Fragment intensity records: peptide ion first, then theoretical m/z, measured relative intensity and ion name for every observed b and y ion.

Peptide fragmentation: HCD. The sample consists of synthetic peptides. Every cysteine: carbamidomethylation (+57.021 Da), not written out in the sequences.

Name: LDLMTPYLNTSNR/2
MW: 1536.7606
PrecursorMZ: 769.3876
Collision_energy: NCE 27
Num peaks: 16
175.119 2 y1
229.118 10 b2
342.202 23 b3
376.194 2 y3
473.243 3 b4
477.242 3 y4
482.746 9 y8(2+)
533.270 8 y9(2+)
574.291 7 b5
591.284 8 y5
704.369 5 y6
867.432 5 y7
964.485 100 y8
1065.532 30 y9
1196.573 11 y10
1309.657 2 y11

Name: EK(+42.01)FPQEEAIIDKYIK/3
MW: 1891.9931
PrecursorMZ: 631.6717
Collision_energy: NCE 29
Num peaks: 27
147.113 5 y1
260.197 3 y2
300.155 12 b2
390.237 3 y6(2+)
401.193 2 b6(2+)
423.260 3 y3
446.779 2 y7(2+)
447.224 7 b3
465.714 2 b7(2+)
482.297 3 y8(2+)
546.819 1 y9(2+)
551.355 6 y4
611.340 2 y10(2+)
666.382 11 y5
672.335 2 b5
675.369 6 y11(2+)
723.896 100 y12(2+)
779.466 12 y6
797.430 56 y13(2+)
801.378 2 b6
892.550 9 y7
930.420 1 b7
963.587 8 y8
1001.457 2 b8
1092.630 5 y9
1221.672 7 y10
1349.731 2 y11

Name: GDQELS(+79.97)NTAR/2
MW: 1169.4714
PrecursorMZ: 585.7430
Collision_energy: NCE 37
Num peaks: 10
173.056 87 b2
175.119 100 y1
246.156 43 y2
301.114 50 b3
347.204 49 y3
430.157 25 b4
461.247 51 y4
499.719 4 y8(2+)
628.245 44 y5
870.372 4 y7

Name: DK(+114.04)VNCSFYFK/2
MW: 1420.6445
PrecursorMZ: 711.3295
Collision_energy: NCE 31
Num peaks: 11
147.113 20 y1
294.181 30 y2
358.172 21 b2
457.245 50 y3
571.283 3 b4
604.313 14 y4
653.816 5 y9(2+)
691.345 17 y5
851.376 26 y6
965.419 100 y7
1064.487 95 y8

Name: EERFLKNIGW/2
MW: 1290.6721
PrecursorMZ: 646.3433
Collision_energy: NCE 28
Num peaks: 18
205.097 69 y1
262.119 77 y2
375.203 24 y3
402.224 10 b6(2+)
415.194 15 b3
459.246 57 b7(2+)
489.246 12 y4
515.788 84 b8(2+)
517.301 24 y8(2+)
544.298 56 b9(2+)
562.262 8 b4
581.822 61 y9(2+)
617.341 17 y5
675.346 59 b5
730.425 5 y6
803.441 100 b6
917.484 62 b7
1030.568 43 b8

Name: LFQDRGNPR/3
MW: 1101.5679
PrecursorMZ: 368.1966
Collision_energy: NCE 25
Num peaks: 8
175.119 2 y1
261.160 2 b2
272.172 2 y2
300.172 7 y5(2+)
357.686 9 y6(2+)
421.715 71 y7(2+)
443.236 2 y4
495.249 100 y8(2+)